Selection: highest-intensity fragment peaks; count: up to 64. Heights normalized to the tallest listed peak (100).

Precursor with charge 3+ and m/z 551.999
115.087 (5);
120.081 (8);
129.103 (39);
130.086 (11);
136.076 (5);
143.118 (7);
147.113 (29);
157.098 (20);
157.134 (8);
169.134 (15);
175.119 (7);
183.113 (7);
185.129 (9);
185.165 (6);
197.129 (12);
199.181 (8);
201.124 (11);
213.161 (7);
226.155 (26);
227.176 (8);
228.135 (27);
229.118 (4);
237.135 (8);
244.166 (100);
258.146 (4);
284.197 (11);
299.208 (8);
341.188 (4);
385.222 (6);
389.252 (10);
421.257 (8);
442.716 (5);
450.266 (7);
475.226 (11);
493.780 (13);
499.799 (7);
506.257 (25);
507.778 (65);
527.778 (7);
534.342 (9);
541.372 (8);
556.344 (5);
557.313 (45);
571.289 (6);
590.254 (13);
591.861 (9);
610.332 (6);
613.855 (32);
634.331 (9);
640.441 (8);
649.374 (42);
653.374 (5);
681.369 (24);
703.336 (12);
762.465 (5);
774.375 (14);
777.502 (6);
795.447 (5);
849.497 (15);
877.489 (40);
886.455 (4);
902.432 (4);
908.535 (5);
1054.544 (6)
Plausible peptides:
* DIRPQAPVHVLAIPK: 0.99
Chemical formula: C76H128N22O19
Calculated monoisotopic mass: 1652.9726 Da
Intensity explained: 68%
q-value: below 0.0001
Precursor neutral mass: 1652.975 Da
Order taken from the database: D1-I2, P4-Q5, P7-V8
Assigned peaks: 147.113 [y1] | 244.166 [y2] | 541.372 [y5] | 640.441 [y6] | 777.502 [y7] | 389.252 [y7^2+] | 229.118 [b2] | 385.222 [b3] | 610.332 [b5] | 681.369 [b6] | 341.188 [b6^2+] | 877.489 [b8] | 507.778 [b9^2+] | 557.313 [b10^2+] | 613.855 [b11^2+] | 649.374 [b12^2+] | 129.103 [y1-18] | 130.086 [y1-17] | 226.155 [y2-18] | 201.124 [a2] | 653.374 [a6] | 849.497 [a8] | 157.134 [int. LA-28] | 169.134 [int. PV-28] | 185.129 [int. LA] | 185.165 [int. VL-28] | 197.129 [int. PV] | 213.161 [int. VL] | 237.135 [int. VH] | 284.197 [int. VLA] | 421.257 [int. HVLA]

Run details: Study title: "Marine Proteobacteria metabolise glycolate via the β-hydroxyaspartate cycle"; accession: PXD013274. Source species: Paracoccus denitrificans PD1222. Experimental condition: strain: PD1222; material: cells; time: mid-exponential phase; extract: SDS lysate, tryptic peptides (SP3). Cleavage enzyme: trypsin. Data were collected on Q Exactive.